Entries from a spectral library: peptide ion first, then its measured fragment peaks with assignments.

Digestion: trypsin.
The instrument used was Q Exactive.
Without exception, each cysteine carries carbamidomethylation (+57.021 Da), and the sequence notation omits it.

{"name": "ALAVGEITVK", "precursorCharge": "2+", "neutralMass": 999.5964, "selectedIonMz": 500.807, "mz": [832.39,816.48,745.45,743.40,646.37,593.78,515.29,482.26,460.31,452.25,443.92,401.20,383.19,378.92,369.18,357.18,347.23,329.18,323.18,300.16,296.20,286.14,256.17,246.18,246.15,246.13,228.13,215.14,211.14,203.07,201.12,197.13,187.14,187.07,185.13,175.12,173.13,171.11,169.10,159.09,157.13,157.10,147.11,143.12,141.10,138.06,136.08,132.08,130.09,129.10,120.08,119.31,110.07,102.05], "intensity": [3,24,6,2,26,2,2,8,7,2,3,5,9,2,4,6,17,2,2,4,2,6,10,4,2,6,3,4,2,3,3,2,1,11,63,7,4,8,2,2,100,2,17,19,3,2,14,2,8,20,13,1,8,7], "annotation": ["","y8","y7","","y6","","","","y4","","","int GEIT","","","","int AVGE","y3","","","int GEI","","int VGE","b3","y2","","","int AVG","int IT","","","int TV","int IT-H2O","int IT-CO","int GE","b2","","int TV-CO","int AV","","","a2","int VG","y1","int AV-CO","","","","","y1-NH3","y1-H2O","","","","immonium E"]}
Est. probability: 0.99